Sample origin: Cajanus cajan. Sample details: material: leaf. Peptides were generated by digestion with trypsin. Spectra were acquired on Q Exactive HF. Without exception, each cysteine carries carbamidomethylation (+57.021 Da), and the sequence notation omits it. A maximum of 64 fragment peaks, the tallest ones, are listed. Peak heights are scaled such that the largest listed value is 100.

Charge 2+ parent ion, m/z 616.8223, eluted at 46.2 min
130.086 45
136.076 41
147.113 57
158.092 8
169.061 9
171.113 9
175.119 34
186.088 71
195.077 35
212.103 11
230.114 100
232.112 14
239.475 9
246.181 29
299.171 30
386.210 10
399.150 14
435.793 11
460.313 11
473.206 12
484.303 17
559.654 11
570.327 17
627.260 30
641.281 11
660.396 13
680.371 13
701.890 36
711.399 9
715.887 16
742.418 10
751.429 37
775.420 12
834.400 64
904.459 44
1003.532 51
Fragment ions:
  147.113 y1+
  246.181 y2+
  460.313 y4+
  660.396 y6+
  775.420 y7+
  904.459 y8+
  1003.532 y9+
  230.114 b2+
  130.086 y1-NH3+
  212.103 b2-H2O+
  627.260 b6-NH3+
Suggested sequence: TQVEDAETIVK
ID confidence: 0.99
Mods: none; Chemical formula: C52H89N13O21; Share of listed intensity explained: 42%; Bonds covered: 7 of 10; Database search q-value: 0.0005; Source protein: Peptide chain release factor 2 (KK1_018783, A0A151TAY6); Species: Cajanus cajan; Precursor neutral mass: 1231.630 Da; Order taken from the database: T1-Q2, A6-E7, T8-I9